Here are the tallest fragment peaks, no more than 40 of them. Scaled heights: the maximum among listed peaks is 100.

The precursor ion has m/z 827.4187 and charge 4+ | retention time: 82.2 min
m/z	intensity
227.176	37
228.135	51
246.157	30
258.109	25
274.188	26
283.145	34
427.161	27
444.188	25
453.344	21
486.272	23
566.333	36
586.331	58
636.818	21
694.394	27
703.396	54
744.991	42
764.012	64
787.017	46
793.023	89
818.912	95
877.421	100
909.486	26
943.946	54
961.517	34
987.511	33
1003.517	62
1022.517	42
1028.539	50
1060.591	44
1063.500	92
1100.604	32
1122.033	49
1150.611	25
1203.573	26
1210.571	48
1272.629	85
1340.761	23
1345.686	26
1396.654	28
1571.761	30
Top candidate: VQPGIAGAVISAPASTPMSPAMPLDEDPSKLCR
Confidence: 90%
Mods: none
Chemical formula: C142H236N38O46S3
Mass error: -0.0 ppm
Explained intensity: 23%
Measured neutral mass: 3305.646 Da
Stretches of unproven order: V1-Q2, P3-A6, G7-A8, V9-A12, P13-T16, P17-S19, P20-M22, P23-D27, P28-R33
Assignments:
228.14 → b2
566.33 → b6
636.82 → y11++
694.39 → b8
703.40 → y6
943.95 → y17++
1122.03 → y21++
1272.63 → y11
1571.76 → y14

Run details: The sample material stems from Mus musculus. Recorded for this sample: material: nuclear extract; extract: GFP-trap immunoprecipitate. Proteolytic enzyme: trypsin. MS/MS on Q Exactive HF-X, fragmentation by HCD.